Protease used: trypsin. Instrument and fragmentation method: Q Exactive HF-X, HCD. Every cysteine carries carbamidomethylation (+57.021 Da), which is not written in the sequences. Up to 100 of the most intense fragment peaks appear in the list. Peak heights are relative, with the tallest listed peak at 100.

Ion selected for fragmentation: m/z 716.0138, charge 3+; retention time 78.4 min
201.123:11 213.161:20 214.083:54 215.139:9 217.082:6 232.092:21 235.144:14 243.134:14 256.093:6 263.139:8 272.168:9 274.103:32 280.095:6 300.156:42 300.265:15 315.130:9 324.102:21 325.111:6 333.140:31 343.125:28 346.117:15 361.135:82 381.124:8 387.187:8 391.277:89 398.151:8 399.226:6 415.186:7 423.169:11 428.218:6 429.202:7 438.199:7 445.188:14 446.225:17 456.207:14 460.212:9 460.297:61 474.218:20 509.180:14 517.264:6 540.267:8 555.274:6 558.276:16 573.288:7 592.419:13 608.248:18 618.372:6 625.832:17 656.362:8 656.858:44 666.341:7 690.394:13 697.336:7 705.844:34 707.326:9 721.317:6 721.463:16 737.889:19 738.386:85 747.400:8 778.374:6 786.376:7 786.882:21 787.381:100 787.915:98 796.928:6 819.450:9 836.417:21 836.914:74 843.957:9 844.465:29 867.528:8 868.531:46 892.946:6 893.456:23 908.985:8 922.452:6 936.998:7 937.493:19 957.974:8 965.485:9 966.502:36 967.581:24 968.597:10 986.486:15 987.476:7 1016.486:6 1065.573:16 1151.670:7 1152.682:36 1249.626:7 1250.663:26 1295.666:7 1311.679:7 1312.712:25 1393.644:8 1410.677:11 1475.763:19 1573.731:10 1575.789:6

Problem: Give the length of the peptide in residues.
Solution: Length: 18 residues.

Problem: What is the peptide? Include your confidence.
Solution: SSGEIVYCGQVFEK[Label:2H(4)]S[Phospho]PLR[Label:13C(6)]
Posterior probability: 0.99

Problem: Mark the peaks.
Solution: y12 2+ = 787.381; y13-H3PO4 2+ = 787.915; y3 = 391.277; y12-H3PO4 2+ = 738.386; b4 = 361.135; y13 2+ = 836.914; y4-H3PO4 = 460.297; b3-H2O = 214.083; y7-H3PO4 = 868.531; y11-H3PO4 2+ = 656.858; int(GEI) = 300.156; y10-H3PO4 = 1152.682; y7 = 966.502; y11 2+ = 705.844; int(SGE) = 274.103; a4 = 333.140; y14-H3PO4 2+ = 844.465; b4-H2O = 343.125; y10 = 1250.663; y11-H3PO4 = 1312.712; y8-H3PO4 = 967.581; y14 2+ = 893.456; int(YC) = 324.102; b3 = 232.092; int(IV) = 213.161; b5 = 474.218; y16-H3PO4 2+ = 937.493; y12-H3PO4 = 1475.763; a5 = 446.225; y10 2+ = 625.832; y4 = 558.276; y8 = 1065.573; y6-H3PO4 = 721.463; y16 2+ = 986.486; int(CGQ) = 346.117; int(YCGQ) = 509.180; b5-H2O = 456.207; int(EI) = 243.134; int(CGQV) = 445.188; int(VY-CO) = 235.144; y5 = 690.394; y5-H3PO4 = 592.419; y11 = 1410.677; int(VYC) = 423.169; y12 = 1573.731; int(EI-CO) = 215.139; y6 = 819.450; y15-H3PO4 2+ = 908.985; int(VY) = 263.139; int(SGEI) = 387.187; y15 2+ = 957.974; int(YCG) = 381.124; y11-NH3 = 1393.644; y4-H2O = 540.267; b14-NH3 2+ = 786.376; b6 = 573.288; y11-NH3 2+ = 697.336; b6-H2O = 555.274; int(SGE-H2O) = 256.093; int(GEIV) = 399.226; y12-H2O 2+ = 778.374

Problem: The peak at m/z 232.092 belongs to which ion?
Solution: The peak at m/z 232.092 is assigned to b3, which represents the first 3 residues (SSG), charge 1+.